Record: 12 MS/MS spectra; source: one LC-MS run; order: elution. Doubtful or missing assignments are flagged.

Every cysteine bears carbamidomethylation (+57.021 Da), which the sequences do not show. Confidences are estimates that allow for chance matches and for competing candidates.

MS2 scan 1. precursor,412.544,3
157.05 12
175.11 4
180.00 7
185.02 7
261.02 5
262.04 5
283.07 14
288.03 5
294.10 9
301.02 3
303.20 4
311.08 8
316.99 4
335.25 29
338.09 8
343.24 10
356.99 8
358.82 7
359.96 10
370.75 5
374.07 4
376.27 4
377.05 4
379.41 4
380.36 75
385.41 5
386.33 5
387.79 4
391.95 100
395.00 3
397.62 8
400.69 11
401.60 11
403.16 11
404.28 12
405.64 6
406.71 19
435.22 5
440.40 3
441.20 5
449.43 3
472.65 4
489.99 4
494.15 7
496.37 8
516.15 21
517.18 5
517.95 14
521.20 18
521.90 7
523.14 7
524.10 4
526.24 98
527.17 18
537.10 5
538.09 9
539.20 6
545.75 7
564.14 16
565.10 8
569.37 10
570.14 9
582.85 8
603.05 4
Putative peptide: none found

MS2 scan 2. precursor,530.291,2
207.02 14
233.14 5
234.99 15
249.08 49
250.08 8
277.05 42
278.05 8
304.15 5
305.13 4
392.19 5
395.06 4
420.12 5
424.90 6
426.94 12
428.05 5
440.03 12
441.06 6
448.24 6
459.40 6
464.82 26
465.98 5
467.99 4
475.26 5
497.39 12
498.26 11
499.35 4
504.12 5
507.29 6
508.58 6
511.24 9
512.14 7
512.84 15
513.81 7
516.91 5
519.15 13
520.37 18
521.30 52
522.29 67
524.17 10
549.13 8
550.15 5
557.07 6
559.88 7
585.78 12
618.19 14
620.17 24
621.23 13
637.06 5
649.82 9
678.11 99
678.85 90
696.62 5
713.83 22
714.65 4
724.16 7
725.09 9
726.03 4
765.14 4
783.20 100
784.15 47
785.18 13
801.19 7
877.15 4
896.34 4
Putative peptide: YLYATSTIK
Confidence: toss-up
Fragment matches:
a2+	249.08
b2+	277.05
b3+	440.03
y4+	448.24
b4+	511.24
p-H2O++	521.30
y5+	549.13
y6+	620.17
y7+	783.20
y7+ 13C	784.15
y8+	896.34

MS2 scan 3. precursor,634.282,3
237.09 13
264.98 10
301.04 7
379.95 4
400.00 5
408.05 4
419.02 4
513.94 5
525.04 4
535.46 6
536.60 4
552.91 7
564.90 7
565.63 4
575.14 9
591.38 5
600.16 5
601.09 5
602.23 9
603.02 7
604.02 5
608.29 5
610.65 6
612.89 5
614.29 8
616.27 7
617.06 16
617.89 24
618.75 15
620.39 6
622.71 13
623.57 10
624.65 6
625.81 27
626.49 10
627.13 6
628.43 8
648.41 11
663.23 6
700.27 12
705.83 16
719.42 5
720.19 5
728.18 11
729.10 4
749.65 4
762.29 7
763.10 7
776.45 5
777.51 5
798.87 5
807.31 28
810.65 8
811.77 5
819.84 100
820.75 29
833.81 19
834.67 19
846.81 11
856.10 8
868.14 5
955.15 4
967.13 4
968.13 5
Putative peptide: not identified

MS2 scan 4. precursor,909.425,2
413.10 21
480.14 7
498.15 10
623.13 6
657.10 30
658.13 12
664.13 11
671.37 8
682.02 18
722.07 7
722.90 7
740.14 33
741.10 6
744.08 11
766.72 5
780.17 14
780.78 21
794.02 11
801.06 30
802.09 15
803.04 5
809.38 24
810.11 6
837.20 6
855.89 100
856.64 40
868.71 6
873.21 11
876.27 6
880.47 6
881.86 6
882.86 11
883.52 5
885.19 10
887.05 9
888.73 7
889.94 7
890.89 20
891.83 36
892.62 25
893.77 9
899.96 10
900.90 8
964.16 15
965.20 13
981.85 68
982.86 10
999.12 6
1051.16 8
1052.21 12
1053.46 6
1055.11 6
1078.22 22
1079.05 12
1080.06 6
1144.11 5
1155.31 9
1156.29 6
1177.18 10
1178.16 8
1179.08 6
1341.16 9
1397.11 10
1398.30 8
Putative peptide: SLGYGYVNYGSPQDAAR
Confidence: very likely
PTMs: none | Calculated monoisotopic mass: 1816.8380 Da | Share of listed intensity explained: 34% | Backbone bonds with an ion: 8 of 16
Fragment matches:
b6-H2O+	623.13
y6+	657.10
y6+ 13C	658.13
b7-H2O+	722.07
b7+	740.14
b7+ 13C	741.10
y7+	744.08
y14++	780.78
y8+	801.06
y8+ 13C	802.09
y15++	809.38
b8-NH3+	837.20
y16-H2O++	856.64
y9+	964.16
b9-H2O+	999.12
y10+	1078.22
y10+ 13C	1079.05
y11+	1177.18
y11+ 13C	1178.16

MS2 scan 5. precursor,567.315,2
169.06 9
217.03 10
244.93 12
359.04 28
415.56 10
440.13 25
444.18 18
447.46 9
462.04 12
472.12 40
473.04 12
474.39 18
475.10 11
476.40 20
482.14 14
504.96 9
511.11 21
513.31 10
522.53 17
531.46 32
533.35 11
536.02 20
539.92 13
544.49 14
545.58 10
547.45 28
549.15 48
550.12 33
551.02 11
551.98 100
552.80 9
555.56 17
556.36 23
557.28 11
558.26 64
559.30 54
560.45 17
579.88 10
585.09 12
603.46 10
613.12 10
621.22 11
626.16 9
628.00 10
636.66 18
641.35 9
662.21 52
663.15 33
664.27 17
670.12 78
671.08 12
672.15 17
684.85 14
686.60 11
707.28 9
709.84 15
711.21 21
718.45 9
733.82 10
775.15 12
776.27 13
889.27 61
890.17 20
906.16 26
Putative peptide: LMNIISESVK
Confidence: likely
Fragment matches:
a2+	217.03
b2+	244.93
b3+	359.04
a4+ or y4-H2O+	444.18
y4+	462.04
b4+	472.12
b4+ 13C	473.04
y5+	549.15
p-H2O++	558.26
y6+	662.21
y8+	889.27
y8+ 13C	890.17

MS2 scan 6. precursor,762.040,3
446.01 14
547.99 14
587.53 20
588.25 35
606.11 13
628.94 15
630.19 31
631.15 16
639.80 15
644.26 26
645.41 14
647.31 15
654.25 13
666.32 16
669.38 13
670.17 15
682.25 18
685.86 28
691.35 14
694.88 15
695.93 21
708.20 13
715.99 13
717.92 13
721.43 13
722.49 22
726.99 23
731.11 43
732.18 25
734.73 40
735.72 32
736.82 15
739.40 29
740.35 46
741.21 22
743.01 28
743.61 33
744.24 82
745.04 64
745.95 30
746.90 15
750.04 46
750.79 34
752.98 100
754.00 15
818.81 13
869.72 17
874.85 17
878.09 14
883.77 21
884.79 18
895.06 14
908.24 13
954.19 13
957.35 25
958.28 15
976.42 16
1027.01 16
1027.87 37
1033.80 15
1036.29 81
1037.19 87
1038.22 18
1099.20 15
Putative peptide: VLGTFGYHAPEYAM[+15.9949]TGQLNAK
Confidence: toss-up
Fragment matches:
y6+	630.19
y6+ 13C	631.15
y12++	670.17
y7+	731.11
y7+ 13C	732.18
y17++	957.35
y19++	1036.29

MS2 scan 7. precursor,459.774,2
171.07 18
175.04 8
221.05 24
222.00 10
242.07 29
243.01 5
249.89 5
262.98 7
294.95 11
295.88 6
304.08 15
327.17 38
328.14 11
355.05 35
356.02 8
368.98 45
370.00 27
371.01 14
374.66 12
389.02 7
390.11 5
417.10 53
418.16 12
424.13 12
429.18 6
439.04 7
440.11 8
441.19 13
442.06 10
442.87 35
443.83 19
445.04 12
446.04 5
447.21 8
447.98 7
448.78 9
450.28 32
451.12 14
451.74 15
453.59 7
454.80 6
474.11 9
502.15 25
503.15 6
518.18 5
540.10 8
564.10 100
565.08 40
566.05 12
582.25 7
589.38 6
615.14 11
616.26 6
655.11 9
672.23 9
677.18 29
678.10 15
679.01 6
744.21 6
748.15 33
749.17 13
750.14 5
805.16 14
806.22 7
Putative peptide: GLAFLLER
Confidence: likely
Fragment matches:
b2+	171.07
y1+	175.04
b3+	242.07
y2+	304.08
y6++	374.66
b4+	389.02
y3+	417.10
y3+ 13C	418.16
p-H2O++	450.28
b5+	502.15
b5+ 13C	503.15
b6+	615.14
b6+ 13C	616.26
y5+	677.18
y5+ 13C	678.10
b7+	744.21
y6+	748.15
y6+ 13C	749.17

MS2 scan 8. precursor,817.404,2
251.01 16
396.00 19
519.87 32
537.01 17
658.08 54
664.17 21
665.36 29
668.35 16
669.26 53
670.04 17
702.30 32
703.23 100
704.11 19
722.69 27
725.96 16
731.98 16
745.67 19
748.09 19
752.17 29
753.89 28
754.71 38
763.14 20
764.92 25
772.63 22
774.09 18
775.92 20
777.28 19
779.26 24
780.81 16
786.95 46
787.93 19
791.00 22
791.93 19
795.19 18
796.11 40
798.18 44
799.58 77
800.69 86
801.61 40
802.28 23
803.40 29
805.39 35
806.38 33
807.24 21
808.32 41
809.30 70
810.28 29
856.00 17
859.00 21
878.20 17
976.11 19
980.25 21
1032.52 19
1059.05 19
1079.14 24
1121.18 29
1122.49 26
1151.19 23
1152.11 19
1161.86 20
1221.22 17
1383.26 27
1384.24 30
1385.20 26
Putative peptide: no peptide assigned

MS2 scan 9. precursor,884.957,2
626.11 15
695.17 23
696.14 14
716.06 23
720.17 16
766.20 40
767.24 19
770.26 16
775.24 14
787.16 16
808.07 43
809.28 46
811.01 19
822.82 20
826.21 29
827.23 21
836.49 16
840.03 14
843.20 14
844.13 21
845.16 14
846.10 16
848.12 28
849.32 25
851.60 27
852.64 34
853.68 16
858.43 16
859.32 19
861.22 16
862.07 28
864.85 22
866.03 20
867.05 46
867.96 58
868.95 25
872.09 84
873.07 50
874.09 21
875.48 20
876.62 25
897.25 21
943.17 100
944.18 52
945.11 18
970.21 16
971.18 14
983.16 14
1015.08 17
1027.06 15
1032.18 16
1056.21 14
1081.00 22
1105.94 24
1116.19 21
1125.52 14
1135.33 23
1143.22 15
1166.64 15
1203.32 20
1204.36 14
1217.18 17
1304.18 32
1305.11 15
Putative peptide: VADQVLSIAPGDEDALR
Confidence: toss-up
Fragment matches:
b6+	626.11
b7-H2O+	695.17
y7+	775.24
b8-NH3+	809.28
b8+	826.21
y8+	872.09
y8+ 13C	873.07
b9+	897.25
y9+	943.17
y9+ 13C	944.18
y10+	1056.21
y11+	1143.22

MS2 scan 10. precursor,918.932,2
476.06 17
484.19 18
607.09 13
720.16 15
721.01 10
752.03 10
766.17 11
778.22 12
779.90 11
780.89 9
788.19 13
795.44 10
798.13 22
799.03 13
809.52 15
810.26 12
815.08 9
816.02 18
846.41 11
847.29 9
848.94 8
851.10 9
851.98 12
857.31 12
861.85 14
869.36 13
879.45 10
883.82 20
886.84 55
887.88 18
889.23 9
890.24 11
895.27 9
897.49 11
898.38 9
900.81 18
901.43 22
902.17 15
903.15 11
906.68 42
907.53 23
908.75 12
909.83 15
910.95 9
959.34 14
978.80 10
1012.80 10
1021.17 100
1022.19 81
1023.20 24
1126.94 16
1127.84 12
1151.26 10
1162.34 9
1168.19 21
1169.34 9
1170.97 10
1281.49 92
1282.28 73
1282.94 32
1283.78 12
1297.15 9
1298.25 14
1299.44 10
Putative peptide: unassigned

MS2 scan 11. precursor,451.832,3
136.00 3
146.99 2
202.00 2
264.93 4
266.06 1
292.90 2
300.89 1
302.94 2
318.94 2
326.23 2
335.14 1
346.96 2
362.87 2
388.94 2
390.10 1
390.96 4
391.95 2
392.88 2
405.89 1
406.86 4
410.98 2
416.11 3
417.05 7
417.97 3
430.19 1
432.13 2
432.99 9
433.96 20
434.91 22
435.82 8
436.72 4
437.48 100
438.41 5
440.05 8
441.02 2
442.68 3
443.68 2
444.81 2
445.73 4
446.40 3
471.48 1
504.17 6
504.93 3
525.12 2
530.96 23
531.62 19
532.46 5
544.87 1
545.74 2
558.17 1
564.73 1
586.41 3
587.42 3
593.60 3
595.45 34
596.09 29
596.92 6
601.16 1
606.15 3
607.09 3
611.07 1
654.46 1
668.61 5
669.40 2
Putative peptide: unidentified

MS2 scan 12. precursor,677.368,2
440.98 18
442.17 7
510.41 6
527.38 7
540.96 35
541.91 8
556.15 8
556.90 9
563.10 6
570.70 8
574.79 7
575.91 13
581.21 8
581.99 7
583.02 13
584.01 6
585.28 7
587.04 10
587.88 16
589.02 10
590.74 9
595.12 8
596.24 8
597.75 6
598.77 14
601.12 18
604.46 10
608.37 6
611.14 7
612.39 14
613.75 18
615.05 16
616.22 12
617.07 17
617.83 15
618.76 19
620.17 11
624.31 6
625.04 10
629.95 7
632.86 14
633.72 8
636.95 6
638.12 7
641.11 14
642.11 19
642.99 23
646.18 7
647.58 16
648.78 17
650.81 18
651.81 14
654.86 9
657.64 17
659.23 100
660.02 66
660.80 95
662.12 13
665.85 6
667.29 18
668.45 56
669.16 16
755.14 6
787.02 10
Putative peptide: none found

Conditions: Proteolysis was carried out with trypsin. These are CID spectra. Fragment m/z values are accurate only to about 0.5.